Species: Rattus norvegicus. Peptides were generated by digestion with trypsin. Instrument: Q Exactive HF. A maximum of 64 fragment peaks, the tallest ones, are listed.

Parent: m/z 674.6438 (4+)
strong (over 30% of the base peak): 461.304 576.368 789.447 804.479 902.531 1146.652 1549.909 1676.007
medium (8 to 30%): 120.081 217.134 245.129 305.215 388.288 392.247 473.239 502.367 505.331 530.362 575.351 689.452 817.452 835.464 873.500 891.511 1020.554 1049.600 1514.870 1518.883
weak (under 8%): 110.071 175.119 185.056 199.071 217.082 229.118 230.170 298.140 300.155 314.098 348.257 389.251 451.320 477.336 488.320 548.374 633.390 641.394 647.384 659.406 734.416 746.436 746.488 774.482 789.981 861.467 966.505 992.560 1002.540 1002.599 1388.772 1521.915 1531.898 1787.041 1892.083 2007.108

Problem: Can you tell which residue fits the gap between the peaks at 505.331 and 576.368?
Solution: With a residue mass of 71.037, alanine (A) matches the gap of 71.037.

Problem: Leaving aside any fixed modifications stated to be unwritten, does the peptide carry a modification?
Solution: Yes, specifically a TMTpro tag on the N-terminus and a TMTpro tag on K9.

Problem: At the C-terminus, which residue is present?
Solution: R (arginine).

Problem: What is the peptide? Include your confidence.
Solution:
* [TMTpro]-SIALDSEPK[TMTpro]PFIDVSVITR - 0.99

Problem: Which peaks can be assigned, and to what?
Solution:
mz,ion
120.081,F immonium
175.119,y1
199.071,int SE-H2O
217.082,int SE
217.134,int PF-CO
229.118,int LD
245.129,int PF
300.155,int ALD
305.215,intact tag
389.251,y3
392.247,b1
473.239,int PFID
477.336,a2
488.320,y4
502.367,int PK[TMTpro]-CO
505.331,b2
530.362,int PK[TMTpro]
548.374,a3
575.351,y5
576.368,b3
641.394,int EPK[TMTpro]-H2O
659.406,int EPK[TMTpro]
689.452,b4
746.436,int SEPK[TMTpro]
774.482,int PK[TMTpro]PF
789.447,y7
789.981,y11++
804.479,b5
873.500,b6-H2O
891.511,b6
902.531,y8
992.560,a7
1002.540,b7-H2O
1002.599,int PK[TMTpro]PFID
1020.554,b7
1049.600,y9
1146.652,y10
1521.915,a9
1531.898,b9-H2O
1549.909,b9
1676.007,y12
1787.041,y13-H2O
1892.083,y14
2007.108,y15

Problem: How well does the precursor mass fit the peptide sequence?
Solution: The deviation from the calculated m/z of 674.6436 is +0.3 ppm.

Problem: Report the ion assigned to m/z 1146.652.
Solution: m/z 1146.652 corresponds to y10, i.e. the last 10 residues (PFIDVSVITR), charge 1+.